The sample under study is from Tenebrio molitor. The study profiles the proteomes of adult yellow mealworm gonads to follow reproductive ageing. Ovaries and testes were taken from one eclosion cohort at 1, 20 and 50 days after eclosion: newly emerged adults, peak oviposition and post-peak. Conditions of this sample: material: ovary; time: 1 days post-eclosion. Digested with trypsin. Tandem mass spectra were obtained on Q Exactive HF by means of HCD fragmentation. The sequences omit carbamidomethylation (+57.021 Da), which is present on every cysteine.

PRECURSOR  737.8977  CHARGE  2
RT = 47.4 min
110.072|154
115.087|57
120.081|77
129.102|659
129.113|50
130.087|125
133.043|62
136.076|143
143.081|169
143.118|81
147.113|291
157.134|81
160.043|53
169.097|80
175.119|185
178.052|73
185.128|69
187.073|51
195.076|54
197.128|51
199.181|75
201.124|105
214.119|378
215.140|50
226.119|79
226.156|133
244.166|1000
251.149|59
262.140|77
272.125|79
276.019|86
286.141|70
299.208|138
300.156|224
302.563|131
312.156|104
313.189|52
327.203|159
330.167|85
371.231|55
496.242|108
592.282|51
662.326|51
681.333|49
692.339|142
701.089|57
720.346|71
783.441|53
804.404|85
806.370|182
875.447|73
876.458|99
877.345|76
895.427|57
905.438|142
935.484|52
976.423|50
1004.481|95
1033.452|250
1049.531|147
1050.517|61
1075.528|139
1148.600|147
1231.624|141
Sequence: AAAIVNKDYGLDPK (0.99)
Modified residues: none
Monoisotopic mass: 1473.7827 Da
Share of listed intensity explained: 48%
Bond coverage: 8 of 13
Source protein: Arginase (GEV33_009950, A0A8J6HE41)
Species: Tenebrio molitor
Precursor neutral mass: 1473.781 Da
Residues the ladder does not order: K7-D8, Y9-D12
Peak annotations:
  115.087 a2
  129.102 y1-H2O
  130.087 y1-NH3
  136.076 Imm-Y
  143.081 b2
  147.113 y1
  214.119 b3
  226.156 y2-H2O
  244.166 y2
  286.141 int. GLD
  299.208 a4
  327.203 b4
  783.441 b8
  935.484 y8
  1049.531 y9
  1148.600 y10
  1231.624 b12